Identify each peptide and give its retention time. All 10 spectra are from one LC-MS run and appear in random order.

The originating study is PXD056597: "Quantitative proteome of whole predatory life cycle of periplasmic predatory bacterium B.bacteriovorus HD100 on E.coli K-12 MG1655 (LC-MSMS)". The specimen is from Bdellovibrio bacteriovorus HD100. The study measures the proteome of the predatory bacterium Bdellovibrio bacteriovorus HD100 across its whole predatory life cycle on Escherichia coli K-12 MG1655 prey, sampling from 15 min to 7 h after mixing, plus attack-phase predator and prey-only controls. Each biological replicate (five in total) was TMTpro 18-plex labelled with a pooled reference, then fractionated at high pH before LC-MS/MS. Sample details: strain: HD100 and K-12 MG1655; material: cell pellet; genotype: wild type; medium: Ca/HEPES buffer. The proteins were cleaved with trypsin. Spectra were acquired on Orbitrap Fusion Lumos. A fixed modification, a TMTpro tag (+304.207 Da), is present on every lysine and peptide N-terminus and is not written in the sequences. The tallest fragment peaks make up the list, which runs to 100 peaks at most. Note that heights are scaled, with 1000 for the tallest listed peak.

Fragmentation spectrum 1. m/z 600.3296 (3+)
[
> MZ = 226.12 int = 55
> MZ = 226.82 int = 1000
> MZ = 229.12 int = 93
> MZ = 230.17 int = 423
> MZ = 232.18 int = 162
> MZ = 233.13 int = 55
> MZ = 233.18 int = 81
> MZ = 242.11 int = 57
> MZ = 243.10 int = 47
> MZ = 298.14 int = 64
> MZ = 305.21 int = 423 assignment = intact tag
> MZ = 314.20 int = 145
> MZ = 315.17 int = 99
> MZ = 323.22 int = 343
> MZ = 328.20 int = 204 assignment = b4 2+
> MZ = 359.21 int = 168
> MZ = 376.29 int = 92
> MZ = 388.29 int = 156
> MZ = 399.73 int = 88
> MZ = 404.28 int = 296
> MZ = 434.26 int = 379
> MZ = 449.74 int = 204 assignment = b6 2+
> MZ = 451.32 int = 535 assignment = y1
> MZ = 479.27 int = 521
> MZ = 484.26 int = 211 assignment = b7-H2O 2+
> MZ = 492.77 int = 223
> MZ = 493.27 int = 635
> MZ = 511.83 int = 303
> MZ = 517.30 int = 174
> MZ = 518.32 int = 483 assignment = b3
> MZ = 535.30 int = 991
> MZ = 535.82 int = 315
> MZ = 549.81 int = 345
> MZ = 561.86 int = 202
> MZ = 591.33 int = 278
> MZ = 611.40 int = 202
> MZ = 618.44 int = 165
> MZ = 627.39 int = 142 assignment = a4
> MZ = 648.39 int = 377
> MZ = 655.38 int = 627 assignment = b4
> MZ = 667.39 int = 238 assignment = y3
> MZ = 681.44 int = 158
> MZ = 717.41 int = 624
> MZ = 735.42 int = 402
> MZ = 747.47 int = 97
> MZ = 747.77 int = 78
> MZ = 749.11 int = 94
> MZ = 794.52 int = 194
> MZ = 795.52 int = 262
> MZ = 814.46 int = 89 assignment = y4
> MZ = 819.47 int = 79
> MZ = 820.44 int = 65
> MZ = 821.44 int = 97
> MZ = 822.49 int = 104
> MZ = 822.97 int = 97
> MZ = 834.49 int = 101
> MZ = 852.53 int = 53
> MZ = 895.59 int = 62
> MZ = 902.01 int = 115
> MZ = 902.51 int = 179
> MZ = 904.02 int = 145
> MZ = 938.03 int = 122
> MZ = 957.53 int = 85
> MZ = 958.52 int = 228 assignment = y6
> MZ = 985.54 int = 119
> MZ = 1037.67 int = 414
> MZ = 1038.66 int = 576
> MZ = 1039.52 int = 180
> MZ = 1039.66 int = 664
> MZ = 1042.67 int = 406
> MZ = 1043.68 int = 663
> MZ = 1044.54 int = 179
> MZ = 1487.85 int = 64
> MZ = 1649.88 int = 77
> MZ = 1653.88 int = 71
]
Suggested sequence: GVGHWGSFSEK (prob. 98%)
RT: 58.1 min

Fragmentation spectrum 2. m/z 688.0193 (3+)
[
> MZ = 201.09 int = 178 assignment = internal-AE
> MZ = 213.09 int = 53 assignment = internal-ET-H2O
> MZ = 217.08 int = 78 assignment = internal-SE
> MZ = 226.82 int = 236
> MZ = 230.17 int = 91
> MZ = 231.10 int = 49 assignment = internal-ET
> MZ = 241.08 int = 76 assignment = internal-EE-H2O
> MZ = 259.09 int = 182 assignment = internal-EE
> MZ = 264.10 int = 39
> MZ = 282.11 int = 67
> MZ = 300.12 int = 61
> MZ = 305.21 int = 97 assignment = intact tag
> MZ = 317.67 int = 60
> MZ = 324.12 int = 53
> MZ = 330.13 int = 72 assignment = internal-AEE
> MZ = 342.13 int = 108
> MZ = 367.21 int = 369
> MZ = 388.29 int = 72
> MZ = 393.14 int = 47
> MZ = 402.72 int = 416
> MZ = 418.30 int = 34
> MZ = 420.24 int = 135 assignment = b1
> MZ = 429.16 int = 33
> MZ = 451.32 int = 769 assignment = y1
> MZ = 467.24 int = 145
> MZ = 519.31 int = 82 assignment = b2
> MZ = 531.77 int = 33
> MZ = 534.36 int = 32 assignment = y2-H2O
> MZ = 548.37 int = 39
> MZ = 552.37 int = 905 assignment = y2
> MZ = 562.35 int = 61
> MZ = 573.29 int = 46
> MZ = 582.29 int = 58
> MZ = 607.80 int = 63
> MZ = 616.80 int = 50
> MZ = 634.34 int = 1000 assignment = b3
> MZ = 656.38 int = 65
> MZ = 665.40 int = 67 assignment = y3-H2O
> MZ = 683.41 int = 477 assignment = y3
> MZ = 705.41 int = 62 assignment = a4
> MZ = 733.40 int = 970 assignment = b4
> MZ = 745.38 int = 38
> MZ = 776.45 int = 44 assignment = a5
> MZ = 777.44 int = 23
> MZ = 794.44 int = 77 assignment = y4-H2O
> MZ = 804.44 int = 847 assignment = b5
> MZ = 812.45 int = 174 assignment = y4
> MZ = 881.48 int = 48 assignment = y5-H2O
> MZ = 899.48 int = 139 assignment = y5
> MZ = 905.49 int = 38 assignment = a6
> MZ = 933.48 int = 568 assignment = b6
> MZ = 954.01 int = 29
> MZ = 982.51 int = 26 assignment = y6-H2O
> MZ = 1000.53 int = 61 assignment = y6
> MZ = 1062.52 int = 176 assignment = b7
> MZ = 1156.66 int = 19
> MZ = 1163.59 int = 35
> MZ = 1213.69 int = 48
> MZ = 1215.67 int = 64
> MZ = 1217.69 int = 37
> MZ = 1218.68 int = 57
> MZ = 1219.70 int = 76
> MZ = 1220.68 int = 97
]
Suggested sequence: DVDVAEETSEMTK (prob. 99%)
RT: 60.4 min

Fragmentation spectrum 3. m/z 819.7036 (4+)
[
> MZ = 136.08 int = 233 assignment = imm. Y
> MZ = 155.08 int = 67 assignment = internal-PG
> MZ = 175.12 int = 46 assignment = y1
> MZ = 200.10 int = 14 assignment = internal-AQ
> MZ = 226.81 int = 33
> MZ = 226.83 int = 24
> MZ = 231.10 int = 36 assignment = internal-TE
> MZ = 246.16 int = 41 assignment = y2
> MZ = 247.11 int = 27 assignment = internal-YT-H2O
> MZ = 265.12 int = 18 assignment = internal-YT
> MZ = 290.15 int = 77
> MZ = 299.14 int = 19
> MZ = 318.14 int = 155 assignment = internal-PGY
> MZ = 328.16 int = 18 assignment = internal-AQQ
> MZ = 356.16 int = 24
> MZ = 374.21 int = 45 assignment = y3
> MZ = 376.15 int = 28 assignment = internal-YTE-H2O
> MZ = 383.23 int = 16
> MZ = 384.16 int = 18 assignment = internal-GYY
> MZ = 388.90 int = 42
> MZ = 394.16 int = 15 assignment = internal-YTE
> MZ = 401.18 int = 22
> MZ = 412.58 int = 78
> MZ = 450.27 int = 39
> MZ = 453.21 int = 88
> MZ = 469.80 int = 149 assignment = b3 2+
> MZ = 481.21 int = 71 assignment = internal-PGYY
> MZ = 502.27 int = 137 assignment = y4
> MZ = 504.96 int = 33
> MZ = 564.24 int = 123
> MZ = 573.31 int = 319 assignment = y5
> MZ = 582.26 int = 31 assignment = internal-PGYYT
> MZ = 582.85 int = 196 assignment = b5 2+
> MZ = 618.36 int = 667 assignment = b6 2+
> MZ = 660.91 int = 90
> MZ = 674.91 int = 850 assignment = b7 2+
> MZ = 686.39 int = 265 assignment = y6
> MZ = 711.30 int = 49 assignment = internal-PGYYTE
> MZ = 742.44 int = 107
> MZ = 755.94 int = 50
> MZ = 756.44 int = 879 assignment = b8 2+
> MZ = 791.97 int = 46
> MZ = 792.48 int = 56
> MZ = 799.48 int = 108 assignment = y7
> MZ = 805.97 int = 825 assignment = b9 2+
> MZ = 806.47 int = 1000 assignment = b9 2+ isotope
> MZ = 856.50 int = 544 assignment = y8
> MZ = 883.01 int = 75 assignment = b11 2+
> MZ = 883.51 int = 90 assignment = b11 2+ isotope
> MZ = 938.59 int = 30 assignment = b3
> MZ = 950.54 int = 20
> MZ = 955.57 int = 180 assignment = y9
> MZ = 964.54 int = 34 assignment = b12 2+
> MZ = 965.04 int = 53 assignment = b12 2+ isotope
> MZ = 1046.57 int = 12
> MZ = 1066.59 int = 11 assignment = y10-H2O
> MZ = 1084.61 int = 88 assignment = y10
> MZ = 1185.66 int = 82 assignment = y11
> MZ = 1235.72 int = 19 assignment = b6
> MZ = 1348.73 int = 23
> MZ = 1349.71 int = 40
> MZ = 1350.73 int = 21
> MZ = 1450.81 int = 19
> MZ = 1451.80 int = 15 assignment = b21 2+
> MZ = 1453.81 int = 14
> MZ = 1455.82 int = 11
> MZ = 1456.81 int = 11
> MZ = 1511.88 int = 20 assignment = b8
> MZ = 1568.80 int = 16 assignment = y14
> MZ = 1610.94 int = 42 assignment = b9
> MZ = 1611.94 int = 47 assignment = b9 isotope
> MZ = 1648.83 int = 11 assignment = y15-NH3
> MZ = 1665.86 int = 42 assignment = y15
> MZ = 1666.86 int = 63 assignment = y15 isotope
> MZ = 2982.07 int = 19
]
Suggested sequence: SKNPEAIYVPGYYTEVGLIAQQAR (prob. 99%)
RT: 81.9 min

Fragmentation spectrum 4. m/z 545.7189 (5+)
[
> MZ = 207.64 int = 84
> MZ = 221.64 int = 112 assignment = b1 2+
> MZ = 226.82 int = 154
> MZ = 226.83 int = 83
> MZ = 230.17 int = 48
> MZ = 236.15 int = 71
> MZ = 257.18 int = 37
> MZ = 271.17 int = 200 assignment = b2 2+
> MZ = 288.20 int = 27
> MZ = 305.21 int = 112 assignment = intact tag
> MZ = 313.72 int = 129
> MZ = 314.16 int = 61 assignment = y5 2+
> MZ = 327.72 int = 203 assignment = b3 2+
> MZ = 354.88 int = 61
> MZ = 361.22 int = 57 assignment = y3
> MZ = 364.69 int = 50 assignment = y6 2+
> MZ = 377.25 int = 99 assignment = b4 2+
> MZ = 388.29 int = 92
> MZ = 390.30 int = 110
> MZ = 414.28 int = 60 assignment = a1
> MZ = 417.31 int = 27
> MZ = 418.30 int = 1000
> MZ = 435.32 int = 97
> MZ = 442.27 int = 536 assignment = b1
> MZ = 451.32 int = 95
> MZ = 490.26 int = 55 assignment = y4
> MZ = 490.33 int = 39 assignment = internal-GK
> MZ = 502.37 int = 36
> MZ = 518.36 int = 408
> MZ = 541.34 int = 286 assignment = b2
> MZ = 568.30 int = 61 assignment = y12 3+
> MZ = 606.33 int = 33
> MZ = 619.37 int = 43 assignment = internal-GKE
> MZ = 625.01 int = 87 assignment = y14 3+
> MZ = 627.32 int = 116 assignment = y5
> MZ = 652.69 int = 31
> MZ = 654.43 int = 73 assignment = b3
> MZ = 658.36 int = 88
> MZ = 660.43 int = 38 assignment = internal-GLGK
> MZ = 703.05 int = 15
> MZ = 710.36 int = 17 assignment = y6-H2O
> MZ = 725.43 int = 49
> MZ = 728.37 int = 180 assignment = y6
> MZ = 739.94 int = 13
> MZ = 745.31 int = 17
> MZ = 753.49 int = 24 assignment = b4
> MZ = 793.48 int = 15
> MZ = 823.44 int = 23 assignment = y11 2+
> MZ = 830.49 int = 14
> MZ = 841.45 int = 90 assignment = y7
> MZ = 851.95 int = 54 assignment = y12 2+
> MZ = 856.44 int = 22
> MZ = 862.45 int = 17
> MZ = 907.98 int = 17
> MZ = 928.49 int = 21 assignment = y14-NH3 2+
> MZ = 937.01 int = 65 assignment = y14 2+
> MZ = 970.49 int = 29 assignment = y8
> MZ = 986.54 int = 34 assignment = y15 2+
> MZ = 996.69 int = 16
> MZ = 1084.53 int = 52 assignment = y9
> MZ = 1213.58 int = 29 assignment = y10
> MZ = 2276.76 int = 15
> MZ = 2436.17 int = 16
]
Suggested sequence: HVIVVGLGKENEITHESVR (prob. 99%)
RT: 59.5 min

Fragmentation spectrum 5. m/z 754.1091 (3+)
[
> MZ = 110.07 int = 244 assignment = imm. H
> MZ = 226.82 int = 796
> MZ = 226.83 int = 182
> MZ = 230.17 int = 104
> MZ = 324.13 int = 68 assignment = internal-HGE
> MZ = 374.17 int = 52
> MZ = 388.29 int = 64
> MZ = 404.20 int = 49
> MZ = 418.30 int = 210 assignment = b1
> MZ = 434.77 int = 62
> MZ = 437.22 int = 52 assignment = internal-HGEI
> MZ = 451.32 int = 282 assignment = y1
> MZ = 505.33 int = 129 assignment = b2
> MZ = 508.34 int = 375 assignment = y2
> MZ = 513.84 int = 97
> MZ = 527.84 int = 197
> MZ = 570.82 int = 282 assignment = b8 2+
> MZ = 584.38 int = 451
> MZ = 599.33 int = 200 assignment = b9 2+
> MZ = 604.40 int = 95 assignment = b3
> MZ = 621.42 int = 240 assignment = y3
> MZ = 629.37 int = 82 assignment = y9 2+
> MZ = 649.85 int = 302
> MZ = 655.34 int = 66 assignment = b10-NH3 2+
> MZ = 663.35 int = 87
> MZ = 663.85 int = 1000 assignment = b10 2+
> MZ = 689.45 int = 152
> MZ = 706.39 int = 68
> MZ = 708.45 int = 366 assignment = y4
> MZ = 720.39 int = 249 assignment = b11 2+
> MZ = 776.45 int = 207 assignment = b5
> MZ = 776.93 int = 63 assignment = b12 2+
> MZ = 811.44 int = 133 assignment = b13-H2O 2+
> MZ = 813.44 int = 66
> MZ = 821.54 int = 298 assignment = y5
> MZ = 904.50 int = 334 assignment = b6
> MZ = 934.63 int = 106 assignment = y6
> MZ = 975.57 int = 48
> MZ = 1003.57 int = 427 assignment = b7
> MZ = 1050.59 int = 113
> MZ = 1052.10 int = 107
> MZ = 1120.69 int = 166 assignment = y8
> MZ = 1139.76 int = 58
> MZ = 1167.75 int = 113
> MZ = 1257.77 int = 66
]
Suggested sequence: LSVGDQVHGEILSIGK (prob. 99%)
RT: 74.1 min

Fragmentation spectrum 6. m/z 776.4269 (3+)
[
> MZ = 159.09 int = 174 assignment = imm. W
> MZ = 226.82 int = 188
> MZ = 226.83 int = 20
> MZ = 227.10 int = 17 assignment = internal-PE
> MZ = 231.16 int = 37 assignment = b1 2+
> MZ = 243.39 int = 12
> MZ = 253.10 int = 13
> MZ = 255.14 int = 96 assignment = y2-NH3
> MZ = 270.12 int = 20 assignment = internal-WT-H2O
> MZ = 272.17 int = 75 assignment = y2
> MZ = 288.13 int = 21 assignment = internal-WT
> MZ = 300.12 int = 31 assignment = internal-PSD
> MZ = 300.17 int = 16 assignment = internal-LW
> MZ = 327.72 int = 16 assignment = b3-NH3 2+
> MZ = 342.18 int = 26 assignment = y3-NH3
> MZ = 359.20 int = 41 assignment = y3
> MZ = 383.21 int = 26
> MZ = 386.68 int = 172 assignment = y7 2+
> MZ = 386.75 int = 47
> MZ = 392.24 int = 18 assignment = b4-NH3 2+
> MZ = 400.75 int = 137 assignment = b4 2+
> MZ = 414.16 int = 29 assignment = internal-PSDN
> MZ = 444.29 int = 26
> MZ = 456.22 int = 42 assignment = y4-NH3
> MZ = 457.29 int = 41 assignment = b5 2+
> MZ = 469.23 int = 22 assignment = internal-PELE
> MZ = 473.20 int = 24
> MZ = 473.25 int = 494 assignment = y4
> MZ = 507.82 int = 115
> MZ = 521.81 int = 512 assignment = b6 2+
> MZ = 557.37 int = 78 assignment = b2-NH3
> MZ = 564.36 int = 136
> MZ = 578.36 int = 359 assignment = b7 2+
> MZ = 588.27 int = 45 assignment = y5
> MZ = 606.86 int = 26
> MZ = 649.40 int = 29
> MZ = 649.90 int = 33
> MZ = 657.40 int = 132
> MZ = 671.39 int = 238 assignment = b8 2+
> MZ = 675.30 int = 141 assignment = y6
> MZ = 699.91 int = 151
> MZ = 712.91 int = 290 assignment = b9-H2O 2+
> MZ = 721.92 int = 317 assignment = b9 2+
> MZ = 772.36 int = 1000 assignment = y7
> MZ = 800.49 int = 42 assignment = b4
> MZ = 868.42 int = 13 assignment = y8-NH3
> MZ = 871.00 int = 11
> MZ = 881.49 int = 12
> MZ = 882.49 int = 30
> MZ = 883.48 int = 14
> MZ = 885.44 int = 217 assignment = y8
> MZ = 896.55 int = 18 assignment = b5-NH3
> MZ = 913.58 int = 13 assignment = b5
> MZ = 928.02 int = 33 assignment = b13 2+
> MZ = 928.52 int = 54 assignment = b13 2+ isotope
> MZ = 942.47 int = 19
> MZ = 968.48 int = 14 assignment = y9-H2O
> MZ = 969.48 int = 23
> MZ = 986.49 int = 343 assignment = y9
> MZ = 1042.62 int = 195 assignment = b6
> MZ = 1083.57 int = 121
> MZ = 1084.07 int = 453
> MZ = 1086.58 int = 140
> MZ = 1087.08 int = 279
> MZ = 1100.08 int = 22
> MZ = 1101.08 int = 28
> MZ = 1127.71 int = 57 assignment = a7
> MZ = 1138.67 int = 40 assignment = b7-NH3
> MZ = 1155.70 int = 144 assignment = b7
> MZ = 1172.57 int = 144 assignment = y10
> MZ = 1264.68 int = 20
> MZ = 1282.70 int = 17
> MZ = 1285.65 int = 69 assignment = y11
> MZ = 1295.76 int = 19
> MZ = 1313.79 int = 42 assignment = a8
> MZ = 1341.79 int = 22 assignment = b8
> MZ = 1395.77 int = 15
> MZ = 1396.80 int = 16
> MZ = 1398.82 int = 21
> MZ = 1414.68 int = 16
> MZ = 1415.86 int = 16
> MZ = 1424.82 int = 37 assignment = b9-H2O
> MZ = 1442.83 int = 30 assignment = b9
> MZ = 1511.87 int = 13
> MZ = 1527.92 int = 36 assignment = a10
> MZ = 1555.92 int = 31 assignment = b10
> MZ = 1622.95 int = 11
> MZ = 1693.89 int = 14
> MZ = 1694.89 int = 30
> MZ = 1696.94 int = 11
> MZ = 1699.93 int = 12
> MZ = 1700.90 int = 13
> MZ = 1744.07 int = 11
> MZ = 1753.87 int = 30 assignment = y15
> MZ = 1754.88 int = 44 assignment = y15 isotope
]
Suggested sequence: RIPELELWTLPSDNSPR (prob. 99%)
RT: 83.4 min

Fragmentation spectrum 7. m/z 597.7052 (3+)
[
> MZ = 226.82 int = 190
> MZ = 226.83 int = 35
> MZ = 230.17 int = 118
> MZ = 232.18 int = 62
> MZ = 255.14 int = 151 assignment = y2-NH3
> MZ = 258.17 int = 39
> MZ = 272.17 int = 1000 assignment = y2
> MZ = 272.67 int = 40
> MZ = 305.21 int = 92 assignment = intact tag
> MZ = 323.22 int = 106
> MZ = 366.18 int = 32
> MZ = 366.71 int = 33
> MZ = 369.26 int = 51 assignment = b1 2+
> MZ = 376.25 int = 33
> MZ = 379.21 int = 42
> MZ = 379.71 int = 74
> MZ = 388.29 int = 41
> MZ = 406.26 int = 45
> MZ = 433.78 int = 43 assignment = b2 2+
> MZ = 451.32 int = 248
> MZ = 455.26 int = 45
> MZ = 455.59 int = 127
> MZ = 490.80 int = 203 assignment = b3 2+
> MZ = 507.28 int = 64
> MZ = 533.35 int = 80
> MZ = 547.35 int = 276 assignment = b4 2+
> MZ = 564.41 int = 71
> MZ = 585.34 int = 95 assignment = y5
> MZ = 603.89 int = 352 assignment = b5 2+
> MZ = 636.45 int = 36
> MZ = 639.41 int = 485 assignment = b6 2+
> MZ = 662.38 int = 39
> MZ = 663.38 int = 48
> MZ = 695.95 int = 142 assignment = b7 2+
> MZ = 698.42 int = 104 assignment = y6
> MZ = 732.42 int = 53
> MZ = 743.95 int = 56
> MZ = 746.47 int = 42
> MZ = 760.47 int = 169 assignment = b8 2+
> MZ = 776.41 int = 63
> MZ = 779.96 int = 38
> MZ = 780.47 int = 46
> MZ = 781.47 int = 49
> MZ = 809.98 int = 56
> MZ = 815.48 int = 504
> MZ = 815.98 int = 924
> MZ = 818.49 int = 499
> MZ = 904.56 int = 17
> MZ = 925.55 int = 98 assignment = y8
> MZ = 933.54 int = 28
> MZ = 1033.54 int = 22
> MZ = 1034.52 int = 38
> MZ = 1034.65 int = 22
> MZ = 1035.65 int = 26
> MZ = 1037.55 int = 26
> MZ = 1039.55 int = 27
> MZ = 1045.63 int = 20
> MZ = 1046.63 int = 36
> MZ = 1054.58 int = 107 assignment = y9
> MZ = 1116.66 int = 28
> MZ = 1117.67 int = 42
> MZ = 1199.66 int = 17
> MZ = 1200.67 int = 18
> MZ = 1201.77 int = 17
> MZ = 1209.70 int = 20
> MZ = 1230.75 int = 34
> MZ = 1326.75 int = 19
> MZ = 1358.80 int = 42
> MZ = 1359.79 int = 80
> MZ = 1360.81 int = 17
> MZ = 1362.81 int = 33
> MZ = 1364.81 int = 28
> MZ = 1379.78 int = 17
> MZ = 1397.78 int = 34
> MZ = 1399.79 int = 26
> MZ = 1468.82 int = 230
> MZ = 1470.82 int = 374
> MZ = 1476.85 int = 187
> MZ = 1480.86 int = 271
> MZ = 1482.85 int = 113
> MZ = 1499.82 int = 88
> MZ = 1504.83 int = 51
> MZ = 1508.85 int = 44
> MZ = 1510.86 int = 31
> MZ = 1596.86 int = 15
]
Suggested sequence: KENILALEPR (prob. 99%)
RT: 64.3 min

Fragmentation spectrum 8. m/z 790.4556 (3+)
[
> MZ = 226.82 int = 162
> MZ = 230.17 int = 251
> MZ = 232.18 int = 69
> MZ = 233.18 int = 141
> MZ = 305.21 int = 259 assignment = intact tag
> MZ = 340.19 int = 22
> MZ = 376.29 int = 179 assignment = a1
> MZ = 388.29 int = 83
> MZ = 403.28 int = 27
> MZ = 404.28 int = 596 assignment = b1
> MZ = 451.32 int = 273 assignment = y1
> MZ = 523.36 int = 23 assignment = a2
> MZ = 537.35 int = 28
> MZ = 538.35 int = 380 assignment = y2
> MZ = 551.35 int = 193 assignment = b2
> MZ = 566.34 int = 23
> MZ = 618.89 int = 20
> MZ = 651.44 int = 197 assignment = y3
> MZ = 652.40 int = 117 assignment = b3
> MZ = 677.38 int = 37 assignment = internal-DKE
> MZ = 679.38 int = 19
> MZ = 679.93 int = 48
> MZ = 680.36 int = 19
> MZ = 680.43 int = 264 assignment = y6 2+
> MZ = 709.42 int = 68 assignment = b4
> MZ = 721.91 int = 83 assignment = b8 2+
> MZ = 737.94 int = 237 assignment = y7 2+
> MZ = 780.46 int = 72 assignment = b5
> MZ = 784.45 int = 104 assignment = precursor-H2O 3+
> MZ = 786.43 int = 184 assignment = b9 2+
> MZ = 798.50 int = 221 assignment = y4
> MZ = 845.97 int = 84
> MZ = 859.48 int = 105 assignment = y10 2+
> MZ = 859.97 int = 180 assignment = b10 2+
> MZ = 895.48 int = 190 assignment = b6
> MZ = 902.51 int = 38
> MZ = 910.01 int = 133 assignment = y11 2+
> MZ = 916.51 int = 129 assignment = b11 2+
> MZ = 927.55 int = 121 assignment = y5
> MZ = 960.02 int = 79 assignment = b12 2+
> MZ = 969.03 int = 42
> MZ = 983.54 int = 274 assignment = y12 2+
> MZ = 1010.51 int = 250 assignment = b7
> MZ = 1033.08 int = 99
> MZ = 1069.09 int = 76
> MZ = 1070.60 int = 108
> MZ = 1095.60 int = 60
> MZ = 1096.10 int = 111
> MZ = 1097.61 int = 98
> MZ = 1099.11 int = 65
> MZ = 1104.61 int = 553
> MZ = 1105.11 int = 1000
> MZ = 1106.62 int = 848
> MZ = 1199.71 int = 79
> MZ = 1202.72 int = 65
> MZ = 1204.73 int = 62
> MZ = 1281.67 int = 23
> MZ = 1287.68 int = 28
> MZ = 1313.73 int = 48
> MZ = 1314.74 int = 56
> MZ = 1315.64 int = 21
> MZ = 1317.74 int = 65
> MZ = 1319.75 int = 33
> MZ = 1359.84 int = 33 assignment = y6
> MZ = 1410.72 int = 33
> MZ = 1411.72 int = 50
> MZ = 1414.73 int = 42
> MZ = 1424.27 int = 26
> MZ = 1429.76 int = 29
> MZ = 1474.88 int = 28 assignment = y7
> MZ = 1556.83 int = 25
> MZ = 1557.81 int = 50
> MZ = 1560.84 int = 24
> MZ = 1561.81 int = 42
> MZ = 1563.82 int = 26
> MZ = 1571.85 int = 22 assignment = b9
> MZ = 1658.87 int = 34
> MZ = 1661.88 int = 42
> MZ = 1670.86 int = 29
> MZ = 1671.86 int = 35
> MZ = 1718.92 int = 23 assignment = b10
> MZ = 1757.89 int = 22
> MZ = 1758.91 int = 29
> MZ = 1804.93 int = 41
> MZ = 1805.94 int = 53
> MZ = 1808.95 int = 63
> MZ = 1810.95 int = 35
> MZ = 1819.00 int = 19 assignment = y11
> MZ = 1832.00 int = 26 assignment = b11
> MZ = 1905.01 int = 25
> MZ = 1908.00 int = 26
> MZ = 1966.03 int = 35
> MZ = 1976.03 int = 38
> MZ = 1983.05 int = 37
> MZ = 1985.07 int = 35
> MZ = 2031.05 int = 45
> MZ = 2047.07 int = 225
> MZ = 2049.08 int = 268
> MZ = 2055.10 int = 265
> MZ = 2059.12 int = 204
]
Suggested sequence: VFTGADDKEFLSK (prob. 99%)
RT: 72.9 min

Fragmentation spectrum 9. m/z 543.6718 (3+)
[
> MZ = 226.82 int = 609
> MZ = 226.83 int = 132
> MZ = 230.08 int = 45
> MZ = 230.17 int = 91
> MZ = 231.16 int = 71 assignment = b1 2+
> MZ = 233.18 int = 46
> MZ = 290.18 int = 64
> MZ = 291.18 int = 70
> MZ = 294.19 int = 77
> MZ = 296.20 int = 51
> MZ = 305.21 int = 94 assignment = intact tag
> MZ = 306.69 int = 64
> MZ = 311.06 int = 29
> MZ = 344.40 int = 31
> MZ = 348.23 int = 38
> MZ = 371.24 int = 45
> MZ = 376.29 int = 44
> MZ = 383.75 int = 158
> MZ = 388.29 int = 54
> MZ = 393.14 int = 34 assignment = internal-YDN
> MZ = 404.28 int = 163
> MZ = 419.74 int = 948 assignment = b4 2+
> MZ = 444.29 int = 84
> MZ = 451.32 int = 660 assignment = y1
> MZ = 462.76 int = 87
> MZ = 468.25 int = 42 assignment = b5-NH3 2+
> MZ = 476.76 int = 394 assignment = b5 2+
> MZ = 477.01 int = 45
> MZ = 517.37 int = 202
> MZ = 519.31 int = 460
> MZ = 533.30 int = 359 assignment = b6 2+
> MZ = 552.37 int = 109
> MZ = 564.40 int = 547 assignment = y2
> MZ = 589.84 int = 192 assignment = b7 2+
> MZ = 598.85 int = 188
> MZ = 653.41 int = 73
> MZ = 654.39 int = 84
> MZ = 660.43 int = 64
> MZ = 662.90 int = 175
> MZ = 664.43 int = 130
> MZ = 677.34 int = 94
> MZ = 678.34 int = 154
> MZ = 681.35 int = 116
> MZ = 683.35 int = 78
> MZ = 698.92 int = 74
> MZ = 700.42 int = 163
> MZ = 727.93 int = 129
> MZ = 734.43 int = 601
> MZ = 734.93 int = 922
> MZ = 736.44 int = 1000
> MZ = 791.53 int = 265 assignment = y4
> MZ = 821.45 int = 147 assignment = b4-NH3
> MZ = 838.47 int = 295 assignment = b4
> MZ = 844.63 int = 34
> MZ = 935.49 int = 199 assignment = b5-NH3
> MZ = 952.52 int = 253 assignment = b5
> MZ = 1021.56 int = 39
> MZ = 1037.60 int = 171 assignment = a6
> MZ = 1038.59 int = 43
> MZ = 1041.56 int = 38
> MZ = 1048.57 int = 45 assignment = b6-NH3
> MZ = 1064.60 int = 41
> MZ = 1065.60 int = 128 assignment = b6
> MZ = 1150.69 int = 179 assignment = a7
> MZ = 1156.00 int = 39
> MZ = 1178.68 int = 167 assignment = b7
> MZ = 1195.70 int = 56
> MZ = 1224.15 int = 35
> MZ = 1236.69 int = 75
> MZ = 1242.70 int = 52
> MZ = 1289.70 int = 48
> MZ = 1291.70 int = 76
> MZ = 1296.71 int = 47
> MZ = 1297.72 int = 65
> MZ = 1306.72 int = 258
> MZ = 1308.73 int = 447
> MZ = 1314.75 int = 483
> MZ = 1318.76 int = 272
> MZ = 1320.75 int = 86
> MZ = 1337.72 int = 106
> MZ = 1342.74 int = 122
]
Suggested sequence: RVYDNILK (prob. 98%)
RT: 58.0 min

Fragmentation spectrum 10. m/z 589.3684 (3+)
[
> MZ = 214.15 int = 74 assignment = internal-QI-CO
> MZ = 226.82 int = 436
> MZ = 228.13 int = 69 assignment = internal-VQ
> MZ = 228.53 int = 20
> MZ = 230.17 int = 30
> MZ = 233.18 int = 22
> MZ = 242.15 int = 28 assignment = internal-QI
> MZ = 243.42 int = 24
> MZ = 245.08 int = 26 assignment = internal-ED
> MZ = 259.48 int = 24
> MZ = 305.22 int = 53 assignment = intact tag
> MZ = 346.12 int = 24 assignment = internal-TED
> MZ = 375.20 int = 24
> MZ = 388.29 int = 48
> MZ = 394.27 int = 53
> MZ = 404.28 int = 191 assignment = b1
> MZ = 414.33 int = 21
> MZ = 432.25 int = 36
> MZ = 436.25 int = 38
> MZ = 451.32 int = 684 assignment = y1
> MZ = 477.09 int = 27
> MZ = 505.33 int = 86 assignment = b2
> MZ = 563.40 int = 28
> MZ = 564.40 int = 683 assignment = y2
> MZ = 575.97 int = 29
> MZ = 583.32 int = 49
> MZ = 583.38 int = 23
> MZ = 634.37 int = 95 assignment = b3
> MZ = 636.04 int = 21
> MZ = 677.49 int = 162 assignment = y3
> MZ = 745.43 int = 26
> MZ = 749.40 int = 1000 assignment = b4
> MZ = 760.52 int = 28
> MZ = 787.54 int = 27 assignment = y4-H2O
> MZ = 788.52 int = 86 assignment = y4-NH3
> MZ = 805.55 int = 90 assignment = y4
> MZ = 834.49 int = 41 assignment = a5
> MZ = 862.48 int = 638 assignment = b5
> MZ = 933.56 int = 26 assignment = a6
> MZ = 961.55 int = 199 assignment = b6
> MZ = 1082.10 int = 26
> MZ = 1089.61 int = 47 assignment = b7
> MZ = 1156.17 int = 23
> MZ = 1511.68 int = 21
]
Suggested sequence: VTEDLVQILK (prob. 99%)
RT: 87.0 min